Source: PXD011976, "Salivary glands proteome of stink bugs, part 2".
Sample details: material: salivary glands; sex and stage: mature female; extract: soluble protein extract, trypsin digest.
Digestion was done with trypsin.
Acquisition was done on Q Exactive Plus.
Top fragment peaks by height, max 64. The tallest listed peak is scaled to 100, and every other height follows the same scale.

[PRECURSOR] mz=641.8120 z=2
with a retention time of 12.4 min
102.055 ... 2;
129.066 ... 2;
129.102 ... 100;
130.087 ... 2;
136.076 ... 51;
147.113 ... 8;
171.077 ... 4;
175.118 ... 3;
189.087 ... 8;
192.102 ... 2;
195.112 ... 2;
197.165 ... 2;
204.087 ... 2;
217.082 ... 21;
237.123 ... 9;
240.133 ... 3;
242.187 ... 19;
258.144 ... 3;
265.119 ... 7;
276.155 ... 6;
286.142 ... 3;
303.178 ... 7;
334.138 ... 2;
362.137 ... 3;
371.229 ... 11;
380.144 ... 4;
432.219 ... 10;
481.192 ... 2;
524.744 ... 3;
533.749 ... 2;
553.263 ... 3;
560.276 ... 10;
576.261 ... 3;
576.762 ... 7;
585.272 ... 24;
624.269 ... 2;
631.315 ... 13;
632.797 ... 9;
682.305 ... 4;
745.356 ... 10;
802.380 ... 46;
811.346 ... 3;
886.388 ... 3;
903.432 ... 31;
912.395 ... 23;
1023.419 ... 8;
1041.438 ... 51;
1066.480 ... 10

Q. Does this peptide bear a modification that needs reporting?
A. Modifications to report: none.

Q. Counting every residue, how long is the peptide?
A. Residue count: 10.

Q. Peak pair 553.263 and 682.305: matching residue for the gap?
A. The separation is 129.042, consistent with glutamate (E) at residue mass 129.043.

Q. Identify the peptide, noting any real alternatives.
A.
  LKETEENYEK (0.99)

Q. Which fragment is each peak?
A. {"147.11": "y1", "276.16": "y2", "553.26": "y4", "682.31": "y5", "811.35": "y6", "912.40": "y7", "1041.44": "y8", "585.27": "y9^2+", "242.19": "b2", "371.23": "b3", "129.10": "y1-H2O", "130.09": "y1-NH3", "258.14": "y2-H2O", "1023.42": "y8-H2O", "576.26": "y9-H2O^2+", "576.76": "y9-NH3^2+", "102.06": "imm E", "136.08": "imm Y"}

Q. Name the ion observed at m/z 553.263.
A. m/z: 553.263 | Ion: y4 | Description: the last 4 residues (NYEK), charge 1+

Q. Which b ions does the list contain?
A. b2 and b3.

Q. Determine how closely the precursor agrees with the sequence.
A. Calc. m/z 641.8117, error +0.5 ppm.